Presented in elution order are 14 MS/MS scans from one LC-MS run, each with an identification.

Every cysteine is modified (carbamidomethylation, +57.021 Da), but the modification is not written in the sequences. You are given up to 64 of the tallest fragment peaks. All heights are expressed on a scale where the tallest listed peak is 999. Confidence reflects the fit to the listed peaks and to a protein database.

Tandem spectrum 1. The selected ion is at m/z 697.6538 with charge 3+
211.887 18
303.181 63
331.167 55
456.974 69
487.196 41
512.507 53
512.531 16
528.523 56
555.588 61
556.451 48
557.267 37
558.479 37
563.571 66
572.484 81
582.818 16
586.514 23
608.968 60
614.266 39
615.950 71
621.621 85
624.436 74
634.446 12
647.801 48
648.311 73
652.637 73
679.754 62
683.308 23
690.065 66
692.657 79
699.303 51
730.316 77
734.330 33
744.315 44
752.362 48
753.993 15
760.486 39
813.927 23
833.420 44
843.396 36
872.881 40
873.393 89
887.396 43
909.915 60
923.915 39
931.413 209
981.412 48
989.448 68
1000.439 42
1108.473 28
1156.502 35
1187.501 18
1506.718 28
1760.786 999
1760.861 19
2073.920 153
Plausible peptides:
1) TQTPCGNKPNCVSTQDQR, 90%
Ions assigned:
303.181: y_2
331.167: b_3
734.330: y_6
752.362: y_13 2+
833.420: y_7
887.396: b_8
931.413: y_16 2+
1187.501: y_10-NH3
1760.786: y_15

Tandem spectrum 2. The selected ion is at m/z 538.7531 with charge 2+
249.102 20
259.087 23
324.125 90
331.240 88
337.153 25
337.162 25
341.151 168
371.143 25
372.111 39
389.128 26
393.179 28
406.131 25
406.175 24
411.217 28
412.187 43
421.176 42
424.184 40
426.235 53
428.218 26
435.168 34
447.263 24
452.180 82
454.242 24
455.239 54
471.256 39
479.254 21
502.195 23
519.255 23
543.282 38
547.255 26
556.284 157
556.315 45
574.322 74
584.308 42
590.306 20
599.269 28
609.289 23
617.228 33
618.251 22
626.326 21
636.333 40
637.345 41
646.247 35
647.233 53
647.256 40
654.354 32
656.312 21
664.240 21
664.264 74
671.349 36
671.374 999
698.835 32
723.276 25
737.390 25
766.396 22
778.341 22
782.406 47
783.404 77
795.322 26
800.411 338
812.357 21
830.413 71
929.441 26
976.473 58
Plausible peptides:
1) EM(ox)EPQDLAK, 98%
Ions assigned:
331.240: y_3
406.131: b_3
428.218: internal QDLA
556.315: y_5-H2O
574.322: y_5
654.354: y_6-NH3
671.374: y_6
782.406: y_7-H2O
800.411: y_7
929.441: y_8-H2O

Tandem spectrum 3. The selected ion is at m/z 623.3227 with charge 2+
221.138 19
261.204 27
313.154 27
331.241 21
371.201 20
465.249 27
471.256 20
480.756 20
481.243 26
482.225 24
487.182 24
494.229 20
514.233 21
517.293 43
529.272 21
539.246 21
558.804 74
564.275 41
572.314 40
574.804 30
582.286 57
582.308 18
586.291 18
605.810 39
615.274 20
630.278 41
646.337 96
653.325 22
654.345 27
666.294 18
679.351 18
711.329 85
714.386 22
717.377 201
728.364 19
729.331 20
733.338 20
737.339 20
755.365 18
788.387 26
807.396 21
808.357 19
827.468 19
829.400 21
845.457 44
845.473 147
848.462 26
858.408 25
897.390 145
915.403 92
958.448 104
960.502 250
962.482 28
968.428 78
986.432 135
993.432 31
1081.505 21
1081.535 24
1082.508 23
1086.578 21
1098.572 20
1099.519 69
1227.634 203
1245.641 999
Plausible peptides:
1) EGVDKAEADALK, 99%
Ions assigned:
480.756: y_9 2+
517.293: y_5
529.272: b_5
558.804: y_11 2+
582.286: b_6-H2O
646.337: y_6
711.329: b_7-H2O
717.377: y_7
729.331: b_7
827.468: y_8-H2O
845.473: y_8
897.390: b_9-H2O
915.403: b_9
958.448: a_10
960.502: y_9
968.428: b_10-H2O
986.432: b_10
1081.505: b_11-H2O
1082.508: b_11-NH3
1098.572: y_11-H2O
1099.519: b_11

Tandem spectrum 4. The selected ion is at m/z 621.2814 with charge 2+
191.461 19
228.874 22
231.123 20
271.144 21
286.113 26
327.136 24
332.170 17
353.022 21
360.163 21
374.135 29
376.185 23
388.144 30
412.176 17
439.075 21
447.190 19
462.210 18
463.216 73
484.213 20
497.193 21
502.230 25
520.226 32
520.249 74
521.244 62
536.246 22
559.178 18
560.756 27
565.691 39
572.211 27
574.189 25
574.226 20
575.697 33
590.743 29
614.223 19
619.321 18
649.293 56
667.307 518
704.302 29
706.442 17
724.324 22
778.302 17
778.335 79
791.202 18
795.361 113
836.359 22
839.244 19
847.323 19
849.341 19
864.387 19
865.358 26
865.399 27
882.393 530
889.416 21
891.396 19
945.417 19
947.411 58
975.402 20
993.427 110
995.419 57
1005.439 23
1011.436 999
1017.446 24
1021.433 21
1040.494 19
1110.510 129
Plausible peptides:
1) MVESQFGSGGDK, 99%
Ions assigned:
332.170: a_3
360.163: b_3
376.185: y_4
447.190: b_4
463.216: y_5
502.230: y_6-H2O
649.293: y_7-H2O
667.307: y_7
704.302: b_6-H2O
778.335: y_8-NH3
795.361: y_8
849.341: b_8-NH3
864.387: y_9-H2O
865.358: y_9-NH3
882.393: y_9
993.427: y_10-H2O
1011.436: y_10
1110.510: y_11

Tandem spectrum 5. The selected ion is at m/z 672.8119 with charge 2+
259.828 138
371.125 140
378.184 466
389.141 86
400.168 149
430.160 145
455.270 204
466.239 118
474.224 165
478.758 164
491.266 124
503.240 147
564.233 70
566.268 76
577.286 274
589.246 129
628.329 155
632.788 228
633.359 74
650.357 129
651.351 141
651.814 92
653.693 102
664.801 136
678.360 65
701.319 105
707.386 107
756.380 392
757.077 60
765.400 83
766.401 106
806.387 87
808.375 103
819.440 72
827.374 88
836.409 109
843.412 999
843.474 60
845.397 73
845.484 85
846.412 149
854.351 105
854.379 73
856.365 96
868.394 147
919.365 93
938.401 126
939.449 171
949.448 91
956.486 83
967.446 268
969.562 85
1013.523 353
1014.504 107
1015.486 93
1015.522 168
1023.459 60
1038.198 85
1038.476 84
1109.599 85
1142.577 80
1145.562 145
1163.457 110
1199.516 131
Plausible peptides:
1) DSEGLSQHLACK, 99%
Ions assigned:
371.125: b_4-H2O
378.184: y_3
466.239: internal LSQH
478.758: y_8 2+
491.266: y_4
589.246: b_6
628.329: y_5
756.380: y_6
843.412: y_7
854.351: b_8
939.449: a_9
949.448: b_9-H2O
956.486: y_8
967.446: b_9
1013.523: y_9
1038.476: b_10
1142.577: y_10

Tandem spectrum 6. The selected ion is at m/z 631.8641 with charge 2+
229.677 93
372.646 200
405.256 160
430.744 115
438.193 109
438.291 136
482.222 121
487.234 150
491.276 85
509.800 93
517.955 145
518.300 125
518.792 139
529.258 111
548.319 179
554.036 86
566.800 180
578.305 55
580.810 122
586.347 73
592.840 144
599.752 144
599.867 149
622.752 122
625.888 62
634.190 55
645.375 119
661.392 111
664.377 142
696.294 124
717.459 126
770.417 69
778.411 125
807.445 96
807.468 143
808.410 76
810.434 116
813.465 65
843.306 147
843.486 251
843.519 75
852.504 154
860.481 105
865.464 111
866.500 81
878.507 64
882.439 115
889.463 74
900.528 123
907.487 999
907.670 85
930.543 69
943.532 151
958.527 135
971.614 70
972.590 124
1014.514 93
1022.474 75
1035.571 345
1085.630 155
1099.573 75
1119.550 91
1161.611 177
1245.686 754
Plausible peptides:
1) INKVM(ox)LGSVASK, 99%
Ions assigned:
491.276: y_5
518.300: y_10 2+
566.800: y_11-NH3 2+
661.392: y_7
808.410: y_8
843.486: y_9-CH4SO
889.463: y_9-H2O
907.487: y_9
958.527: b_9
1035.571: y_10
1099.573: b_11-NH3

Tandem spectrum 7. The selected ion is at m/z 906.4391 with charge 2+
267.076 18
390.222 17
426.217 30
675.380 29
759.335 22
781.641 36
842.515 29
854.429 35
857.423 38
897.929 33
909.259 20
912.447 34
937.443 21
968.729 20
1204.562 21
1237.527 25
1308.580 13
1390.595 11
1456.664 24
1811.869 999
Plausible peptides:
1) VKEFANGETLDSMSQR, 90%
Ions assigned:
857.423: b_8-H2O
897.929: precursor-NH3 2+
937.443: y_8
1204.562: b_11
1237.527: y_11
1308.580: y_12
1811.869: precursor

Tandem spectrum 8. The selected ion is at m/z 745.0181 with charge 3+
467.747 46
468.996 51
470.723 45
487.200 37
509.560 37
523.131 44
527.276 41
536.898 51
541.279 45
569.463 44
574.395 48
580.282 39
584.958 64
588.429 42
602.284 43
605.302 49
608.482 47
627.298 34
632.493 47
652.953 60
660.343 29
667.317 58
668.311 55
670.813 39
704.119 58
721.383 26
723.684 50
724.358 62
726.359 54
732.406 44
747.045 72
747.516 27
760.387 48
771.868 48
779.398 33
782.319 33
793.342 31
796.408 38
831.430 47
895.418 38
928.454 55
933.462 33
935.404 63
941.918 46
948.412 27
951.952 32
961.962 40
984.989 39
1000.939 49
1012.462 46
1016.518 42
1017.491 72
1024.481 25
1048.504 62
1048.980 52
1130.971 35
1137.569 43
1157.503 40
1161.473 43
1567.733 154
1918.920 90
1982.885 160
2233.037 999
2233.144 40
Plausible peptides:
1) HLLM(ox)DLGHFEELDSGAM(ox)SAK, 90%
Ions assigned:
580.282: y_6
605.302: b_10 2+
667.317: y_7
721.383: b_6-H2O
723.684: precursor-CH4SO 3+
726.359: b_12 2+
732.406: b_7-CH4SO
796.408: b_7
831.430: y_9-CH4SO
895.418: y_9
933.462: b_8
935.404: y_17 2+
1024.481: y_10
1048.504: y_19 2+
1982.885: y_18
2233.037: precursor

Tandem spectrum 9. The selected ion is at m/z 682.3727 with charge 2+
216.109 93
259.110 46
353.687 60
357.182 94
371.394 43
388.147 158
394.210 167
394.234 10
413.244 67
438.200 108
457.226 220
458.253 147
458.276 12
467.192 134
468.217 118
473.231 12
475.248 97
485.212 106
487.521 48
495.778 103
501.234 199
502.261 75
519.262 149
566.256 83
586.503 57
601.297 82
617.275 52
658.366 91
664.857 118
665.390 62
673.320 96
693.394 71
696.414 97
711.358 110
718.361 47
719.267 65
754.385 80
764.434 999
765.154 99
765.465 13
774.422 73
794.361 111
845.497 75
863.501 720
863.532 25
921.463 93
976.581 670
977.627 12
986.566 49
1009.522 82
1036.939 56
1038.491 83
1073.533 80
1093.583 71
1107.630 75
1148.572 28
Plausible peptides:
1) SGNELVATGQLFK, 90%
Ions assigned:
388.147: b_4
501.234: b_5
693.394: y_6
764.434: y_7
845.497: y_8-H2O
863.501: y_8
976.581: y_9

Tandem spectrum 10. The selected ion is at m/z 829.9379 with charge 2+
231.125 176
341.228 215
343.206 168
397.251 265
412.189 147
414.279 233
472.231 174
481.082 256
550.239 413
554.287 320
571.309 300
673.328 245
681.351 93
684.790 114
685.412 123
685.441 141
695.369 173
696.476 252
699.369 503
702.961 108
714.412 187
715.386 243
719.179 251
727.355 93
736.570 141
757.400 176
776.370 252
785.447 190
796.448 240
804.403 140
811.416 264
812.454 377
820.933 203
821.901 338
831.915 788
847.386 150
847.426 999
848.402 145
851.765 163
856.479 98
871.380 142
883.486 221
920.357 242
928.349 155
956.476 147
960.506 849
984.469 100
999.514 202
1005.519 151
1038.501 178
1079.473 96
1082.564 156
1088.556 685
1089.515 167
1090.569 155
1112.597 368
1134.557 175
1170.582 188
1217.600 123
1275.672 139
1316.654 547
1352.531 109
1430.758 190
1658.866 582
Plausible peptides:
1) TQLVEQIAENADISK, 99%
Ions assigned:
472.231: y_9-NH3 2+
554.287: b_5-NH3
571.309: b_5
681.351: b_6-H2O
699.369: b_6
715.386: y_13 2+
776.370: y_7
812.454: b_7
820.933: precursor-H2O 2+
847.426: y_8
883.486: b_8
960.506: y_9
1088.556: y_10
1217.600: y_11
1316.654: y_12
1658.866: precursor

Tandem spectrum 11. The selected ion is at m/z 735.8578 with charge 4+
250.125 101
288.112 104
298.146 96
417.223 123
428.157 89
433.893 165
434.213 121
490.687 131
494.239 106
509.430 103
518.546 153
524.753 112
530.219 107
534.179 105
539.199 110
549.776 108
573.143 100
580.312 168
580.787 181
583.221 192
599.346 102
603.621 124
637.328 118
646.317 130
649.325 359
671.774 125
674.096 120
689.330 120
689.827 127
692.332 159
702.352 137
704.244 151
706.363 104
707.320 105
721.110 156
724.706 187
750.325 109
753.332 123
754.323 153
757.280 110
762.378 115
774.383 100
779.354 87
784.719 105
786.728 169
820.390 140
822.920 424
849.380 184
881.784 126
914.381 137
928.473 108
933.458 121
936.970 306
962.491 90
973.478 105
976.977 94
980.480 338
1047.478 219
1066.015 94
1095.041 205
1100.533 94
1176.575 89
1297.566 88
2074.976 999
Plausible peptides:
1) AVSM(ox)ANYLDSDISFIHIDGTHGEIYR, 90%
Ions assigned:
580.312: y_4
580.787: y_10 2+
637.328: y_5
649.325: y_11 2+
692.332: y_18 3+
753.332: b_7
774.383: y_6
822.920: y_14 2+
849.380: b_8-NH3
936.970: y_16 2+
980.480: y_17 2+
1047.478: y_9
2074.976: y_18

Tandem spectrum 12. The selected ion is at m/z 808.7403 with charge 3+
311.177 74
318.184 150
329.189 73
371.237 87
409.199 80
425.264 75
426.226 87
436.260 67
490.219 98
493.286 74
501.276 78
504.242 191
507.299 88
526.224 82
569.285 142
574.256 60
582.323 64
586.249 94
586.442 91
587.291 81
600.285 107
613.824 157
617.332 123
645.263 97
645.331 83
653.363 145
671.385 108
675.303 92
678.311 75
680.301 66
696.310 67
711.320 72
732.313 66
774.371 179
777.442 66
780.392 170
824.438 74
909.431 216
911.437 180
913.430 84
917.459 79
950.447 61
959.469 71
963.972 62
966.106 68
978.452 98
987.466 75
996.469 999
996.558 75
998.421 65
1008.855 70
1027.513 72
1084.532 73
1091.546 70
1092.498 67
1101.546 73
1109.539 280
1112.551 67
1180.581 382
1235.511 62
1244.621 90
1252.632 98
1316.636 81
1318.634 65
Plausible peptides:
1) GATVIGTATSEGGAAAISEYLGENGK, 90%
Ions assigned:
311.177: b_4-H2O
490.219: y_9-NH3 2+
504.242: y_5
582.323: b_7-H2O
617.332: y_6
653.363: b_8-H2O
671.385: b_8
774.371: y_16-H2O 2+
780.392: y_7
909.431: y_8
978.452: y_9-H2O
996.469: y_9
1027.513: b_12-H2O
1084.532: b_13-H2O
1091.546: y_10-H2O
1109.539: y_10
1180.581: y_11
1244.621: b_15

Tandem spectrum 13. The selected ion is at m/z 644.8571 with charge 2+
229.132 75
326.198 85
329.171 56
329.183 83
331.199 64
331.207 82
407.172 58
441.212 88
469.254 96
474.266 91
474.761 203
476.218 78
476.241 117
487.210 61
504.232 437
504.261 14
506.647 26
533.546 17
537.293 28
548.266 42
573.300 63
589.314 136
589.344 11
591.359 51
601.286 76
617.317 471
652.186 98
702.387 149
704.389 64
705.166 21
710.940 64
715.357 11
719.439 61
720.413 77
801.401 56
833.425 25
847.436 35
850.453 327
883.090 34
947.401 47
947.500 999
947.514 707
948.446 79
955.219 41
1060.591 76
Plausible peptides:
1) DLIPMQFIPSK, 99%
Ions assigned:
331.199: y_3
504.232: internal PMQF
591.359: y_5
617.317: internal PMQFI
702.387: y_6-NH3
833.425: y_7-NH3
850.453: y_7
947.500: y_8
1060.591: y_9

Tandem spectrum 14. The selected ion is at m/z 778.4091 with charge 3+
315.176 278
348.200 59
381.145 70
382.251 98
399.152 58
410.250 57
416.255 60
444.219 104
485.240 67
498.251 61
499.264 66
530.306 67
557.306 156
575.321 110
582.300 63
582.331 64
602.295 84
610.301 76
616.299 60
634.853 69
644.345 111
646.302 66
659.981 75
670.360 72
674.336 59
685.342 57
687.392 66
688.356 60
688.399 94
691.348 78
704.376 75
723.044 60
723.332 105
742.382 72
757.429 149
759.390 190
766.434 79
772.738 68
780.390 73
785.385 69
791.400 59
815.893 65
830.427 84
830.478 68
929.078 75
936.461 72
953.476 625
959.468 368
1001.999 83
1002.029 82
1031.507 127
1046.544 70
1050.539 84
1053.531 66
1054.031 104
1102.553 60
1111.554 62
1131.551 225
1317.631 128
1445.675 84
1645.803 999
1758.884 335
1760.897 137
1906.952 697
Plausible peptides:
1) INSLFLSIQDATAEALM(ox)SQHK, 99%
Ions assigned:
499.264: y_4
557.306: b_5-H2O
575.321: b_5
582.300: y_5-CH4SO
646.302: y_5
688.399: b_6
723.332: y_13 2+
757.429: b_7-H2O
759.390: y_6
772.738: precursor-NH3 3+
830.427: y_7
953.476: y_17 2+
959.468: y_8
1053.531: y_19 2+
1054.031: y_19 2+ M+1
1131.551: y_10
1317.631: y_12
1445.675: y_13
1645.803: y_15
1758.884: y_16

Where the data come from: The study asks how the small protein TsrA represses the type III secretion system 2 regulator VtrB in Vibrio parahaemolyticus. His-tagged TsrA on Ni-NTA beads was incubated with bacterial lysate, and a co-purifying band of about 17 kDa was cut from an SDS-PAGE gel and identified by LC-MS/MS. Recorded for this sample: organism: Vibrio parahaemolyticus; strain: RIMD2210633. Enzyme used for proteolysis: trypsin.